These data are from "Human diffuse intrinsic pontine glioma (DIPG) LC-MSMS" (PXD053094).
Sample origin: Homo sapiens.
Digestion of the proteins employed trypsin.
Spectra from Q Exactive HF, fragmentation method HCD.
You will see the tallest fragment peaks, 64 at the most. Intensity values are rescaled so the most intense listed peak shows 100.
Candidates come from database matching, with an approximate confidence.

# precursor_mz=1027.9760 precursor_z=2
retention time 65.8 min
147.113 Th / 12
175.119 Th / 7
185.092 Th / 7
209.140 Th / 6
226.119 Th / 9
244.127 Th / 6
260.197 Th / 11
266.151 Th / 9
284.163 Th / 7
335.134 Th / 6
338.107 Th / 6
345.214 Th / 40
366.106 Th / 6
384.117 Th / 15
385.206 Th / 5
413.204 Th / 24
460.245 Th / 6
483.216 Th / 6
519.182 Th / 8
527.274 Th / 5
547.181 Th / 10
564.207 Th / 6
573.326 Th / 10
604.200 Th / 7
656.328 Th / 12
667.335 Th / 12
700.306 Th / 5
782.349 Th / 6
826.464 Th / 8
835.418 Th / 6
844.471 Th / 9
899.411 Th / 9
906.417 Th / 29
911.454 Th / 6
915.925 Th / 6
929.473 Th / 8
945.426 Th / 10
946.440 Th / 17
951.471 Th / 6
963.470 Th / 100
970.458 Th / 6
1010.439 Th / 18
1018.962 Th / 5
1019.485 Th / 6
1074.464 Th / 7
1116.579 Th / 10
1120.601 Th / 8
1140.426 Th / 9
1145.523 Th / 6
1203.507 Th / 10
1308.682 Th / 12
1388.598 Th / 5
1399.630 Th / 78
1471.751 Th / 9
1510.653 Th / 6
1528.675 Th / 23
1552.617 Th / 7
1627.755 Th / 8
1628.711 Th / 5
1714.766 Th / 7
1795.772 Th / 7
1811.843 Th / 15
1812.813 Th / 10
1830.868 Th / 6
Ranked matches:
1. DKPSVEPVEEYDYEDLK (99%)
PTMs: none | Elemental formula: C91H135N19O35 | From protein: HBS1-like protein (HBS1L, Q9Y450) | Location: 46-62 | Taxon: Homo sapiens | Order not fixed by the main ion series: P7-V8, Y13-D15
Fragment assignments: 963.47 -> b9-18 | 1399.63 -> y11 | 906.42 -> y15^2 | 413.20 -> internal PSVE | 1528.68 -> y12 | 1811.84 -> y15 | 147.11 -> y1 | 656.33 -> b6 | 667.34 -> y5 | 260.20 -> y2 | 1203.51 -> y9 | 945.43 -> y7 | 226.12 -> b2-18 | 266.15 -> internal PSV-18 | 1627.76 -> y13 | 1795.77 -> b15 | 1714.77 -> y14 | 1074.46 -> y8 | 284.16 -> internal PSV | 185.09 -> internal PS | 1510.65 -> y12-18 | 835.42 -> b8-17 | 970.46 -> y16^2 | 244.13 -> b2 | 782.35 -> y6 | 1388.60 -> b12 | 1018.96 -> precursor-18^2 | 700.31 -> y11^2 | 527.27 -> b5